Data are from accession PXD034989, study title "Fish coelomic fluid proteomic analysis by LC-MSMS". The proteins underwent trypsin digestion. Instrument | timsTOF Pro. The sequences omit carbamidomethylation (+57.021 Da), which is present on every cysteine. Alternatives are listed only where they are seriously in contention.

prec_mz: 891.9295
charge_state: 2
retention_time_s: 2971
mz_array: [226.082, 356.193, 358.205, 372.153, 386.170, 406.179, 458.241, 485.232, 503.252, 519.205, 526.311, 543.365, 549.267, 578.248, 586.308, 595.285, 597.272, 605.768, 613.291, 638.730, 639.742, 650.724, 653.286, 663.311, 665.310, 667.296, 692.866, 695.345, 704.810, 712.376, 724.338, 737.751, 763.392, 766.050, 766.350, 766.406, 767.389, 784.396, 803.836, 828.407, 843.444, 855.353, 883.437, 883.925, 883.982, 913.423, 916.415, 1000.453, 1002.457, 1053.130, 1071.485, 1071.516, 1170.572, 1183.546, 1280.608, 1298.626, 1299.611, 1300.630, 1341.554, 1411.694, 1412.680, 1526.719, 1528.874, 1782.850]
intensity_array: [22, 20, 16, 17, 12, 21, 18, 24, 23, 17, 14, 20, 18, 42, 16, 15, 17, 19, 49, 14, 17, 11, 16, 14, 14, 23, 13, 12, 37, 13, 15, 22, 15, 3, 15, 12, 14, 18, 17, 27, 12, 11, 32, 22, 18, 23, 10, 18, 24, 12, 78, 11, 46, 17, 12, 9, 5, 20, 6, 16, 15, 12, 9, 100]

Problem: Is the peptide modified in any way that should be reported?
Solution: Negative.

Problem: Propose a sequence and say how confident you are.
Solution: EQNLQVASFTYSHMK
Estimated probability: 0.99

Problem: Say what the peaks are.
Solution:
  665.310 y(5)
  766.350 y(6)
  913.423 y(7)
  1000.453 y(8)
  1071.485 y(9)
  1170.572 y(10)
  1298.626 y(11)
  1411.694 y(12)
  763.392 y(13)++
  372.153 b(3)
  485.232 b(4)
  613.291 b(5)
  712.376 b(6)
  1280.608 y(11)-H2O
  595.285 b(5)-H2O
  695.345 b(6)-NH3
  1782.850 p
  356.193 internal-QNL
  519.205 internal-YSHM

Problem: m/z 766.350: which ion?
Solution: The signal at m/z 766.350 is annotated y(6): the last 6 residues (TYSHMK), charge 1+.

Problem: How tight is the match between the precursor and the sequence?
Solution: Theory gives m/z 891.9276; the error is then +2.1 ppm.

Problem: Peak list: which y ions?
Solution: y5, y6, y7, y8, y9, y10, y11, y12 and y13.